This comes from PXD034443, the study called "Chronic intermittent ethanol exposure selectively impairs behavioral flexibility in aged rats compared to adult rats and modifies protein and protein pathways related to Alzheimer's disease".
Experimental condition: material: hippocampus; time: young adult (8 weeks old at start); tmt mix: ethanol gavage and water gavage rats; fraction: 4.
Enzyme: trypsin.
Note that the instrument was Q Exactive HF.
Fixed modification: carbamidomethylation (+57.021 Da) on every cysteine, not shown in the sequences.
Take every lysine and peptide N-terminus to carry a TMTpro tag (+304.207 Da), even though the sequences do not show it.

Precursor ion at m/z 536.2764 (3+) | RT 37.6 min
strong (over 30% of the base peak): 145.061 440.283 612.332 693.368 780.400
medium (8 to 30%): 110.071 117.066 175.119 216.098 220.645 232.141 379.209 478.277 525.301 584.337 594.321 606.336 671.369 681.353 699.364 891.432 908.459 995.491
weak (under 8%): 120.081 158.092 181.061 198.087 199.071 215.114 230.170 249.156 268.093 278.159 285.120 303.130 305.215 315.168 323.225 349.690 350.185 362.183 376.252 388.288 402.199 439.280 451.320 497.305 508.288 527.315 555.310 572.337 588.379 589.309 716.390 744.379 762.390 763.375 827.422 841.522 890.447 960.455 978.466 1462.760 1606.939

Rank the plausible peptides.
SGYSQSSQVFGR, near certain

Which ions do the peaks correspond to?
mz,ion
120.081,imm(F)
158.092,y1-17
175.119,y1
198.087,int(SQ-18)
215.114,y2-17
216.098,int(SQ)
232.141,y2
285.120,int(SQS-18)
303.130,int(SQS)
305.215,tag ion
315.168,int(SQV)
362.183,y3-17
379.209,y3
402.199,int(SSQV)
478.277,y4
584.337,a3
589.309,y5-17
594.321,b3-18
606.336,y5
612.332,b3
671.369,a4
681.353,b4-18
693.368,y6
699.364,b4
762.390,y7-18
763.375,y7-17
780.400,y7
827.422,b5
890.447,y8-18
891.432,y8-17
908.459,y8
978.466,y9-17
995.491,y9

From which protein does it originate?
Neurofilament light polypeptide (Nefl, P19527), residues 411 to 422.

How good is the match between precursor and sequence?
Taking 536.2763 as the calculated m/z, the error equals +0.1 ppm.